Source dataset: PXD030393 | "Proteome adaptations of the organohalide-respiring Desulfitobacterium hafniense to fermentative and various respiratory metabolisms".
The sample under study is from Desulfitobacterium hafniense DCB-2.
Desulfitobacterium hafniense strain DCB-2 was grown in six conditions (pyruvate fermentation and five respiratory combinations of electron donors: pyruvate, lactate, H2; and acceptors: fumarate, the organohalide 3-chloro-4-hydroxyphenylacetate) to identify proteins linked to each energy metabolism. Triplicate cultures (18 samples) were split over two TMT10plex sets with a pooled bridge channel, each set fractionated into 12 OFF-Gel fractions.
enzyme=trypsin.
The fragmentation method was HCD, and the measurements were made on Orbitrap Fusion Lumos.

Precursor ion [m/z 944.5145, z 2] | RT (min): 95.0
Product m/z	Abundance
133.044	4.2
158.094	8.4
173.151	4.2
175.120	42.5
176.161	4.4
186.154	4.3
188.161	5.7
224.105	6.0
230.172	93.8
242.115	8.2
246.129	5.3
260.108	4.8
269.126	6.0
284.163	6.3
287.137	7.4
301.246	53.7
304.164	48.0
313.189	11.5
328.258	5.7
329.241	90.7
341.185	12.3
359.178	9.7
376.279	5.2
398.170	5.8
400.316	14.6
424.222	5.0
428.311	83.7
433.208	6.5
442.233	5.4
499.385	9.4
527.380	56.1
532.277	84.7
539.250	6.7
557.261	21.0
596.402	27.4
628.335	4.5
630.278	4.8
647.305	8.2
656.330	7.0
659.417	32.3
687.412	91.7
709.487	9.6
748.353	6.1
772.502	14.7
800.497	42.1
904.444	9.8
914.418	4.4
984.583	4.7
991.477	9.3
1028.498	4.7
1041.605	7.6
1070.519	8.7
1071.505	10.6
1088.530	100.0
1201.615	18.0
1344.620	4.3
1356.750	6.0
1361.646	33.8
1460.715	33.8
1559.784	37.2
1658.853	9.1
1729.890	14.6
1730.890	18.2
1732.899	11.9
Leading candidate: (tmt)-VVVC(cam)IPSGVTDVEER (0.99)
Mods: a TMT 6/10/11-plex tag on the N-terminus and carbamidomethylation on C4; Elemental formula: C78[13C]4H139N20[15N]O27S
What each peak is:
133.044	immonium C(cam)
158.094	y1-NH3
175.120	y1
224.105	internal PSG-H2O
230.172	intact tag
242.115	internal PSG
260.108	internal VC(cam)
287.137	y2-NH3
301.246	a1
304.164	y2
329.241	b1
341.185	internal PSGV
359.178	internal VVC(cam)
400.316	a2
428.311	b2
433.208	y3
442.233	internal PSGVT
499.385	a3
527.380	b3
532.277	y4
557.261	internal PSGVTD
630.278	y5-NH3
647.305	y5
659.417	a4
687.412	b4
748.353	y6
772.502	a5
800.497	b5
904.444	y8
984.583	b7
991.477	y9
1041.605	b8
1070.519	y10-H2O
1071.505	y10-NH3
1088.530	y10
1201.615	y11
1344.620	y12-NH3
1356.750	b11
1361.646	y12
1460.715	y13
1559.784	y14